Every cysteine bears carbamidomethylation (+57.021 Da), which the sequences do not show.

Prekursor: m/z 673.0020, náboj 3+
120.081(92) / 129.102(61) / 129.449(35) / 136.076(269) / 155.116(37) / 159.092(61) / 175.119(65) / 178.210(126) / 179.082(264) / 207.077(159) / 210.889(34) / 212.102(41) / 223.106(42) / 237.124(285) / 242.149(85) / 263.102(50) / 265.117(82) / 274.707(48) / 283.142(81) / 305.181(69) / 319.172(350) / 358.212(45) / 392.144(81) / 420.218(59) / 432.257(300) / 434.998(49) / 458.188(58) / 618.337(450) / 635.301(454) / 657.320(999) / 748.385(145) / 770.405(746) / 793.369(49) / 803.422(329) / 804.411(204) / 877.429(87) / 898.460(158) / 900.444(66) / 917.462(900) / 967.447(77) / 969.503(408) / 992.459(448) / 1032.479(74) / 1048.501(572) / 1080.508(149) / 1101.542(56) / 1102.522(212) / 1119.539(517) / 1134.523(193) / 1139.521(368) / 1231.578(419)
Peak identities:
| m/z | ion |
|---|---|
| 159.092 | imm. W |
| 175.119 | y(1) |
| 242.149 | int IQ |
| 319.172 | y(3) |
| 432.257 | y(4) |
| 618.337 | y(5) |
| 657.320 | b(7) |
| 770.405 | b(8) |
| 793.369 | b(15)^2 |
| 803.422 | y(7) |
| 898.460 | b(9) |
| 917.462 | y(8) |
| 969.503 | b(10) |
| 1048.501 | y(9) |
| 1102.522 | y(10)-NH3 |
| 1119.539 | y(10) |
Peptide call: KADAEAAIQAMNGQWLGSR
Probability correct: 99%
Molecular formula: C85H137N27O28S | Error: -0.3 ppm | Intensity explained: 56% | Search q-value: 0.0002 | Observed mass: 2015.984 Da

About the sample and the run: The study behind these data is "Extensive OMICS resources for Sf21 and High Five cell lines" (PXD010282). The study covers Spodoptera frugiperda and Trichoplusia ni. Sample conditions: strain: High Five; material: cells; extract: tryptic peptides, high pH reversed-phase prefractionated; method: MaxQuant Andromeda peak list, HCD FTMS. Peptides were produced with trypsin as the protease. Fragment m/z values are singly charged equivalents where a charge could be assigned, and as recorded otherwise.